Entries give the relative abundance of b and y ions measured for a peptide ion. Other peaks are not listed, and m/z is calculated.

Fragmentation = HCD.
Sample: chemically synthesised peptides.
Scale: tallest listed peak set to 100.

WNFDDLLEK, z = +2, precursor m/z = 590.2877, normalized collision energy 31
m/z 147.113 intensiteit 28 y1+
m/z 276.155 intensiteit 35 y2+
m/z 301.130 intensiteit 27 b2+
m/z 389.239 intensiteit 34 y3+
m/z 448.198 intensiteit 1 b3+
m/z 502.324 intensiteit 28 y4+
m/z 617.350 intensiteit 39 y5+
m/z 732.377 intensiteit 57 y6+
m/z 879.446 intensiteit 100 y7+
m/z 993.489 intensiteit 82 y8+
m/z 1033.463 intensiteit 7 b8+

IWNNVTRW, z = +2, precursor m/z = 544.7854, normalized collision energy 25
m/z 205.097 intensiteit 14 y1+
m/z 300.171 intensiteit 33 b2+
m/z 361.198 intensiteit 5 y2+
m/z 414.214 intensiteit 5 b3+
m/z 442.741 intensiteit 4 b7++
m/z 462.246 intensiteit 19 y3+
m/z 488.243 intensiteit 17 y7++
m/z 528.257 intensiteit 3 b4+
m/z 561.314 intensiteit 8 y4+
m/z 627.325 intensiteit 4 b5+
m/z 675.357 intensiteit 19 y5+
m/z 789.400 intensiteit 100 y6+
m/z 884.474 intensiteit 10 b7+
m/z 975.480 intensiteit 19 y7+

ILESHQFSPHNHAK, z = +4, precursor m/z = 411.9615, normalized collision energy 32
m/z 147.113 intensiteit 55 y1+
m/z 218.150 intensiteit 43 y2+
m/z 227.175 intensiteit 21 b2+
m/z 235.126 intensiteit 11 y6+++
m/z 303.659 intensiteit 27 y5++
m/z 352.185 intensiteit 69 y6++
m/z 355.209 intensiteit 39 y3+
m/z 356.218 intensiteit 7 b3+
m/z 395.701 intensiteit 11 y7++
m/z 401.532 intensiteit 34 y10+++
m/z 430.543 intensiteit 43 y11+++
m/z 430.879 intensiteit 21 b11+++
m/z 469.252 intensiteit 75 y4+
m/z 473.557 intensiteit 13 y12+++
m/z 511.252 intensiteit 23 y13+++
m/z 533.265 intensiteit 13 y9++
m/z 601.794 intensiteit 41 y10++
m/z 606.311 intensiteit 56 y5+
m/z 645.310 intensiteit 60 y11++
m/z 645.815 intensiteit 38 b11++
m/z 703.363 intensiteit 100 y6+
m/z 709.832 intensiteit 23 y12++
m/z 790.395 intensiteit 38 y7+
m/z 937.464 intensiteit 46 y8+
m/z 1065.522 intensiteit 24 y9+

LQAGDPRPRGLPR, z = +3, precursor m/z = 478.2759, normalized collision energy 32
m/z 175.119 intensiteit 3 y1+
m/z 242.150 intensiteit 12 b2+
m/z 272.172 intensiteit 2 y2+
m/z 313.187 intensiteit 2 b3+
m/z 348.219 intensiteit 2 y6++
m/z 442.277 intensiteit 1 y4+
m/z 474.796 intensiteit 100 y8++
m/z 485.235 intensiteit 4 b5+
m/z 560.820 intensiteit 2 y10++
m/z 596.339 intensiteit 14 y11++
m/z 660.368 intensiteit 5 y12++
m/z 695.431 intensiteit 2 y6+

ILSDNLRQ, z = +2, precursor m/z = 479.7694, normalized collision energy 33
m/z 147.076 intensiteit 2 y1+
m/z 227.175 intensiteit 9 b2+
m/z 303.178 intensiteit 2 y2+
m/z 416.262 intensiteit 5 y3+
m/z 530.305 intensiteit 18 y4+
m/z 645.331 intensiteit 10 y5+
m/z 732.363 intensiteit 100 y6+
m/z 845.448 intensiteit 27 y7+

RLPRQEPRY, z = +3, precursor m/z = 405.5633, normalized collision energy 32
m/z 182.081 intensiteit 36 y1+
m/z 218.121 intensiteit 5 y3++
m/z 262.177 intensiteit 24 b4++
m/z 270.192 intensiteit 29 b2+
m/z 326.206 intensiteit 7 b5++
m/z 338.182 intensiteit 4 y2+
m/z 367.245 intensiteit 1 b3+
m/z 390.727 intensiteit 100 b6++
m/z 435.235 intensiteit 78 y3+
m/z 439.254 intensiteit 7 b7++
m/z 473.249 intensiteit 29 y7++
m/z 523.346 intensiteit 4 b4+
m/z 529.791 intensiteit 9 y8++
m/z 564.278 intensiteit 8 y4+
m/z 692.336 intensiteit 8 y5+

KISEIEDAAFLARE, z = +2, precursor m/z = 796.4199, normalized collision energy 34
m/z 148.060 intensiteit 7 y1+
m/z 242.186 intensiteit 28 b2+
m/z 304.162 intensiteit 7 y2+
m/z 329.218 intensiteit 9 b3+
m/z 375.199 intensiteit 15 y3+
m/z 458.261 intensiteit 13 b4+
m/z 488.283 intensiteit 15 y4+
m/z 571.345 intensiteit 11 b5+
m/z 635.351 intensiteit 20 y5+
m/z 700.388 intensiteit 4 b6+
m/z 706.388 intensiteit 24 y6+
m/z 722.893 intensiteit 4 b13++
m/z 777.425 intensiteit 85 y7+
m/z 815.415 intensiteit 9 b7+
m/z 886.452 intensiteit 4 b8+
m/z 892.452 intensiteit 50 y8+
m/z 957.489 intensiteit 4 b9+
m/z 1021.495 intensiteit 76 y9+
m/z 1104.557 intensiteit 4 b10+
m/z 1134.579 intensiteit 48 y10+
m/z 1263.622 intensiteit 20 y11+
m/z 1350.654 intensiteit 100 y12+
m/z 1463.738 intensiteit 15 y13+

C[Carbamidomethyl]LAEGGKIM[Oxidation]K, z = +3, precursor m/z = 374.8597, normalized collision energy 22
m/z 147.113 intensiteit 3 y1+
m/z 274.122 intensiteit 10 b2+
m/z 294.148 intensiteit 1 y2+
m/z 325.189 intensiteit 22 y6++
m/z 345.159 intensiteit 5 b3+
m/z 389.710 intensiteit 13 y7++
m/z 407.232 intensiteit 7 y3+
m/z 425.229 intensiteit 100 y8++
m/z 474.202 intensiteit 2 b4+
m/z 481.771 intensiteit 25 y9++
m/z 488.733 intensiteit 2 b9++
m/z 592.349 intensiteit 1 y5+
m/z 649.370 intensiteit 12 y6+
m/z 778.413 intensiteit 3 y7+

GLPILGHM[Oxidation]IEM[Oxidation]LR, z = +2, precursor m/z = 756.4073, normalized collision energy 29
m/z 171.113 intensiteit 2 b2+
m/z 175.119 intensiteit 4 y1+
m/z 268.166 intensiteit 13 b3+
m/z 288.203 intensiteit 1 y2+
m/z 381.250 intensiteit 15 b4+
m/z 435.238 intensiteit 2 y3+
m/z 481.233 intensiteit 5 y7++
m/z 494.334 intensiteit 6 b5+
m/z 509.744 intensiteit 6 y8++
m/z 551.355 intensiteit 3 b6+
m/z 564.281 intensiteit 3 y4+
m/z 566.286 intensiteit 14 y9++
m/z 671.354 intensiteit 100 y11++
m/z 677.365 intensiteit 4 y5+
m/z 688.414 intensiteit 3 b7+
m/z 727.897 intensiteit 1 y12++
m/z 824.400 intensiteit 5 y6+
m/z 835.449 intensiteit 1 b8+
m/z 961.459 intensiteit 7 y7+
m/z 1018.481 intensiteit 21 y8+
m/z 1077.576 intensiteit 1 b10+
m/z 1131.565 intensiteit 8 y9+
m/z 1244.649 intensiteit 2 y10+
m/z 1341.702 intensiteit 2 y11+